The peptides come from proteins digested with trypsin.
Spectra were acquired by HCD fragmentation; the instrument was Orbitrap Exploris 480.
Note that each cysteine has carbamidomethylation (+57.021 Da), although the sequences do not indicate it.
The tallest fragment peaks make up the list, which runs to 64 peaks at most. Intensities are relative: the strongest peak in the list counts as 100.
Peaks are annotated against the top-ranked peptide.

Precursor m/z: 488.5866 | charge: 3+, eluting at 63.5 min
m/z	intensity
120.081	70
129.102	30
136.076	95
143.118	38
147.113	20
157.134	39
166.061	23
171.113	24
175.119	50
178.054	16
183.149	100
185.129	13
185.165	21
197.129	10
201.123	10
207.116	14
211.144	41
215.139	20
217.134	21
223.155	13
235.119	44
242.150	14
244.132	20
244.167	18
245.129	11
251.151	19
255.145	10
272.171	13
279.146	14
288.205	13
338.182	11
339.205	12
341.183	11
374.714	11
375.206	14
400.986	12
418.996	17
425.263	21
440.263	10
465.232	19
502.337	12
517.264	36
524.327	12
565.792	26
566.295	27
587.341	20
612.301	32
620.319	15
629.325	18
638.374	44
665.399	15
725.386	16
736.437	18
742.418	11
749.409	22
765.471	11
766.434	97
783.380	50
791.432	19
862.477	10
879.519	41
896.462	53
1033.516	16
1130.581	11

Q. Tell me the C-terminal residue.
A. That is arginine (R).

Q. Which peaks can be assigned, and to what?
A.
- imm(Y), 136.076
- imm(F), 120.081
- y7+, 896.462
- y1+, 175.119
- y6+, 783.380
- a2+, 143.118
- y8++, 517.264
- y9++ 13C, 566.295
- y9++, 565.792
- b2+, 171.113
- y8+, 1033.516
- y5+, 620.319
- y2+, 272.171
- y9+, 1130.581
- y4-NH3++, 245.129
- y2-NH3+, 255.145

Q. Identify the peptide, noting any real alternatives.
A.
1. VAYPHLYNSFPR (very high)

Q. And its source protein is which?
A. Pre-mRNA-splicing factor 8 (PRP8, A0ABP0CQJ1, Sporothrix eucalyptigena), residues 337 to 348 (shared; other genes: 1).

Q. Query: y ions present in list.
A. y1, y2, y5, y6, y7, y8 and y9.